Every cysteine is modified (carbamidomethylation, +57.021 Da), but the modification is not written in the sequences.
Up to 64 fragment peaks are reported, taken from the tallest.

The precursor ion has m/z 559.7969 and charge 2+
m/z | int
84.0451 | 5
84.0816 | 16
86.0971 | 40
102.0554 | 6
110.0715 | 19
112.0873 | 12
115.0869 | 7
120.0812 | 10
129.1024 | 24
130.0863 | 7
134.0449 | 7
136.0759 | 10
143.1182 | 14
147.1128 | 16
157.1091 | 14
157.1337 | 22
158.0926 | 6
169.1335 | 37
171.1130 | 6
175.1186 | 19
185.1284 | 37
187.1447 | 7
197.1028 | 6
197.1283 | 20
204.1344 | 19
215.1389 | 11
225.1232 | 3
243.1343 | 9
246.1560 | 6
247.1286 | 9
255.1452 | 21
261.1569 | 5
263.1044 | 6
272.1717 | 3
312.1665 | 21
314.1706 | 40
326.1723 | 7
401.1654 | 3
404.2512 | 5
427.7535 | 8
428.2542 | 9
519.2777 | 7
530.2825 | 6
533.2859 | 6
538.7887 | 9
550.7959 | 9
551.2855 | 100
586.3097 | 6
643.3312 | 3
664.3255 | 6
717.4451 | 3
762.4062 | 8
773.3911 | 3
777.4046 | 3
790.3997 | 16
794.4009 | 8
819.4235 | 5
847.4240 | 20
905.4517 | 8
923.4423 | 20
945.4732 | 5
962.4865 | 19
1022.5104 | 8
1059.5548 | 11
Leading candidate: RGQIMGFGPR 0.99
PTMs: none
Monoisotopic mass: 1117.5815 Da
Bond coverage: 9 of 9
Precursor neutral mass: 1117.579 Da
Stretches of unproven order: none
Peak labels: y1 +R (175.1186), y2 +P (272.1717), y5 +GFG (533.2859), y6 +M (664.3255), y7 +I (777.4046), y8 +Q (905.4517), y9 +G (962.4865), b5 (586.3097), b6 +G (643.3312), b7 +F (790.3997), b8 +G (847.4240), y1-H2O (157.1091), y1-NH3 (158.0926), y2-NH3 (255.1452), y3-NH3 (312.1665), b2-NH3 (197.1028), a7 (762.4062), a8 (819.4235), precursor-H2O++ (550.7959), precursor-NH3++ (551.2855), Imm-Q-NH3 (84.0451), Imm-L/I (86.0971), Imm-R-NH3 (112.0873), Imm-F (120.0812)

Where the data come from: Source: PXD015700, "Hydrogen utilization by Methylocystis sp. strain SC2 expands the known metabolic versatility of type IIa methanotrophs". Material from Methylocystis hydrogenophila was analysed. The sample: strain: SC2; material: cells. Proteolysis: trypsin. Acquisition instrument: Q Exactive.